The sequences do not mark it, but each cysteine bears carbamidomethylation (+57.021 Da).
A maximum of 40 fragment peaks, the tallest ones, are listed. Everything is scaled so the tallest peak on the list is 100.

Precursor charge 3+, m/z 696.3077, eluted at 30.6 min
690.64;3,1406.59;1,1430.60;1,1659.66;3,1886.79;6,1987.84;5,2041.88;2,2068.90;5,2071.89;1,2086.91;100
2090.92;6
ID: VTNIGGDGLNPNTDFSQGSR and a calcium ion in place of two protons (+37.947 Da), position not fixed by the fragments (40%)
Measured neutral mass: 2085.901 Da
Fragment assignments: 2086.91 -> prec+, 1886.79 -> y18+, 1987.84 -> y19+, 1659.66 -> y16+, 690.64 -> prec-NH3+++, 1406.59 -> b14+

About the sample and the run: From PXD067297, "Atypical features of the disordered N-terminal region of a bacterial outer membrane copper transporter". The sample was obtained from Caulobacter vibrioides NA1000. Sample details: strain: NA1000; medium: PYE. Peptides were generated by digestion with trypsin. Tandem mass spectra were obtained on timsTOF Pro.